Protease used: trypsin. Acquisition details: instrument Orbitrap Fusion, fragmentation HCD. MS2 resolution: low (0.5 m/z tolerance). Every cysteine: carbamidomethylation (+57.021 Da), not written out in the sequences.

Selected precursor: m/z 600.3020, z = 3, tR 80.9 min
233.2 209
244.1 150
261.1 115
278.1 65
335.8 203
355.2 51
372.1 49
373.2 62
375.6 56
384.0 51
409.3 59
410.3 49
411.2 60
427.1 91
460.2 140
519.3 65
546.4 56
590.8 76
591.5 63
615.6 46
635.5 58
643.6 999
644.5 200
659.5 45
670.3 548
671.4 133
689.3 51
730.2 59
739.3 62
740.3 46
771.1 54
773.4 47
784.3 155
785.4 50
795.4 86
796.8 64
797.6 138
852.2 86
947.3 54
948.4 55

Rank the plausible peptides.
- FIEEIGYYNPISEPK | almost certain

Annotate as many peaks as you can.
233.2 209 a(2)
244.1 150 y(2)
261.1 115 b(2)
278.1 65 ?
335.8 203 y(6)^2
355.2 51 y(3)-H2O
372.1 49 b(3)-H2O
373.2 62 y(3)
375.6 56 ?
384.0 51 ?
409.3 59 ?
410.3 49 ?
411.2 60 ?
427.1 91 b(7)^2
460.2 140 y(4)
519.3 65 b(4)
546.4 56 ?
590.8 76 ?
591.5 63 ?
615.6 46 ?
635.5 58 ?
643.6 999 ?
644.5 200 ?
659.5 45 ?
670.3 548 y(6)
671.4 133 y(6) isotope
689.3 51 b(6)
730.2 59 ?
739.3 62 ?
740.3 46 ?
771.1 54 ?
773.4 47 ?
784.3 155 y(7)
785.4 50 y(7) isotope
795.4 86 ?
796.8 64 ?
797.6 138 ?
852.2 86 ?
947.3 54 y(8)
948.4 55 ?

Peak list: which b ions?
b2, b4, b6 and b7.

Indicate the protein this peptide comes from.
Small ribosomal subunit protein bS16 (rpsP, D6GQ40), residues 32 to 46.